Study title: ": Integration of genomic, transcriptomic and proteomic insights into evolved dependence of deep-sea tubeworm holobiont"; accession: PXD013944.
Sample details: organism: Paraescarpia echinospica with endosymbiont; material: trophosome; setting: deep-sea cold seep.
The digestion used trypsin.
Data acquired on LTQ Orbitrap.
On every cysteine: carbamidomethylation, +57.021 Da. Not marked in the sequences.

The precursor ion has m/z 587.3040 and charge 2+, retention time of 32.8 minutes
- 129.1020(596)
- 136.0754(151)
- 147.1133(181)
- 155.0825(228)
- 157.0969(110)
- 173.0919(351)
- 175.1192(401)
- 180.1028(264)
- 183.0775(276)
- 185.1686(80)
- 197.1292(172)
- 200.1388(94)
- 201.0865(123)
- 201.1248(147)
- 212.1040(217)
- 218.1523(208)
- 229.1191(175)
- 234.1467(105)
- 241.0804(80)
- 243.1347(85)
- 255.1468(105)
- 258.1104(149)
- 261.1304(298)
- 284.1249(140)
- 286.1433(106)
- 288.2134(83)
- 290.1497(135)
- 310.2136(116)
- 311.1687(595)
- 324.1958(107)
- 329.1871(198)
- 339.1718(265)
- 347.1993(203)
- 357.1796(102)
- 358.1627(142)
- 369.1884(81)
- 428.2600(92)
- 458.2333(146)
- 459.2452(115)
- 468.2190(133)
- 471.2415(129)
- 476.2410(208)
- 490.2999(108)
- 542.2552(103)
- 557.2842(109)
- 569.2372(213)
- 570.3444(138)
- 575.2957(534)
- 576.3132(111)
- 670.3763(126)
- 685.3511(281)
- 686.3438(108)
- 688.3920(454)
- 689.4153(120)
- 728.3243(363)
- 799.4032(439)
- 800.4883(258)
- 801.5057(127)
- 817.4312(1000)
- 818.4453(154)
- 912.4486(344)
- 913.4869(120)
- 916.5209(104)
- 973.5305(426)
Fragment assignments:
m/z 147.11: y1
m/z 218.15: y2
m/z 347.20: y3
m/z 476.24: y4
m/z 575.30: y5
m/z 688.39: y6
m/z 817.43: y7
m/z 916.52: y8
m/z 973.53: y9
m/z 201.09: b2
m/z 258.11: b3
m/z 357.18: b4
m/z 129.10: y1-H2O
m/z 200.14: y2-H2O
m/z 201.12: y2-NH3
m/z 329.19: y3-H2O
m/z 458.23: y4-H2O
m/z 557.28: y5-H2O
m/z 670.38: y6-H2O
m/z 183.08: b2-H2O
m/z 339.17: b4-H2O
m/z 468.22: b5-H2O
m/z 173.09: a2
m/z 286.14: GVE internal
m/z 358.16: VEE internal
Rank 1: EAGVEIVEEAK - 99%
Modified residues: none
Precursor mass error: +0.8 ppm
Matched intensity: 48%
Bonds covered: 9 of 10
Precursor neutral mass: 1172.593 Da
Residues the ladder does not order: E1-A2